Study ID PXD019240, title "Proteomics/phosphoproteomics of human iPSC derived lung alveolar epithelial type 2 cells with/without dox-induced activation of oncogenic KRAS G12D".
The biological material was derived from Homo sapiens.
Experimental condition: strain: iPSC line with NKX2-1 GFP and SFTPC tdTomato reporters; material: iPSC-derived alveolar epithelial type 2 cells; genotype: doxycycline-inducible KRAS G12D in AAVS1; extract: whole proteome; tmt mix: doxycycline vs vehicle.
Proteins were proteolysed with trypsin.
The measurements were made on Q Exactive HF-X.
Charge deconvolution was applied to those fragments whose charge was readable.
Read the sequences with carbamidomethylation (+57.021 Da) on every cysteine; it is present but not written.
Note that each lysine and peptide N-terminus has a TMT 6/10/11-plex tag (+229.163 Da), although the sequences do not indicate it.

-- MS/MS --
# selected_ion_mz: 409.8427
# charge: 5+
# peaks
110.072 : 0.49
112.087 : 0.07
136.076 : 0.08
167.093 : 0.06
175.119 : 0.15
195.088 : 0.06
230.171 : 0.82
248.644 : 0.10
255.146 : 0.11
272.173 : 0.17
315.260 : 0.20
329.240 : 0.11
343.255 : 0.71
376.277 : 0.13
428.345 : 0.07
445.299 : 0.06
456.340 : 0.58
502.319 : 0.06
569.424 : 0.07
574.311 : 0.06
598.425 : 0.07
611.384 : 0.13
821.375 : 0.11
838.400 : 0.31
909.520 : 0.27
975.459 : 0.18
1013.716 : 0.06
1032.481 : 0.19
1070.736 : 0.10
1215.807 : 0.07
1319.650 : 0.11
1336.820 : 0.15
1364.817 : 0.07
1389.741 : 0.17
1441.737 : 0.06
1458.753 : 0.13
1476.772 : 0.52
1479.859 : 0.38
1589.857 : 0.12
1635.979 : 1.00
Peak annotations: 175.119 (y1), 272.173 (y2), 838.400 (y6), 975.459 (y7), 1032.481 (y8), 1389.741 (y9), 1476.772 (y10), 1589.857 (y11), 343.255 (b1), 456.340 (b2), 569.424 (b3), 1013.716 (b5), 1070.736 (b6), 255.146 (y2-NH3), 574.311 (y4-NH3), 821.375 (y6-NH3), 1458.753 (y10-H2O), 315.260 (a1), 428.345 (a2), 167.093 (int. GH-CO), 195.088 (int. GH), 445.299 (int. SK), 502.319 (int. SKG), 110.072 (H immonium), 112.087 (R-NH3 immonium), 136.076 (Y immonium), 230.171 (tag ion)
Rank 1: LLLSKGHSCYRPR (confidence 99%)
Bonds covered: 9 of 12; From protein: Small ribosomal subunit protein eS6 (RPS6, P62753); Position in protein: 75-87; Residues the ladder does not order: S8-R11